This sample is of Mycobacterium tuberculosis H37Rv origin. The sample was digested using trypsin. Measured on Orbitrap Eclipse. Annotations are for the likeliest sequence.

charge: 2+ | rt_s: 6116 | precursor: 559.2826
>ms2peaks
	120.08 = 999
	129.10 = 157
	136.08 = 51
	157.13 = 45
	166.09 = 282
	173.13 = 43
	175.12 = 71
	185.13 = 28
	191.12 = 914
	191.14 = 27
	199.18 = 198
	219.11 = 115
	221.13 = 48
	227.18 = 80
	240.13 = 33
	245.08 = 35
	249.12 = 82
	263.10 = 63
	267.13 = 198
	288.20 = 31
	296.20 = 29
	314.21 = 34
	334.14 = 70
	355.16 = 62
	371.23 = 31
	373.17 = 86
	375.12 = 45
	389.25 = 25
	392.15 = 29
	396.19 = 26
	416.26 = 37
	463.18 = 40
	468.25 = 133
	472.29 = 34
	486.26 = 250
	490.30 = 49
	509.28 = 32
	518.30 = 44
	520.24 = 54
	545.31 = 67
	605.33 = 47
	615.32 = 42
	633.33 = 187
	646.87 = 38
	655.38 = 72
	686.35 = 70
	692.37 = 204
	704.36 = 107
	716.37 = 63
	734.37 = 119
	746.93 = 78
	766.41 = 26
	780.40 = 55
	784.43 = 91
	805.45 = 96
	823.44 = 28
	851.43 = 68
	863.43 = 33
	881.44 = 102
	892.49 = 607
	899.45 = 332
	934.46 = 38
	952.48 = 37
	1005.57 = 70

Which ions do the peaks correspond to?
y1 +F (166.09) | y2 +T (267.13) | y5 +KLF (655.38) | y6 +E (784.43) | y7 +D (899.45) | b2 +AF (219.11) | b3 +D (334.14) | b4 +E (463.18) | b6 +KL (704.36) | b7 +F (851.43) | b8 +T (952.48) | y2-H2O (249.12) | y3-H2O (396.19) | y4-H2O (509.28) | y6-H2O (766.41) | y7-H2O (881.44) | b6-H2O (686.35) | b8-H2O (934.46) | a2 (191.12) | a7 (823.44) | internal DE (245.08) | internal FD (263.10) | internal DEK-H2O (355.16) | internal EKL (371.23) | internal DEK (373.17) | internal KLF (389.25) | internal FDE (392.15) | internal DEKL (486.26) | internal KLFT (490.30) | internal EKLF (518.30) | internal FDEK (520.24) | immonium F (120.08)

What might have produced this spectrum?
AFDEKLFTF [0.99]

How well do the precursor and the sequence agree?
By calculation the m/z is 559.2819, which means an error of +1.3 ppm.

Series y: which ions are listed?
y1, y2, y5, y6 and y7.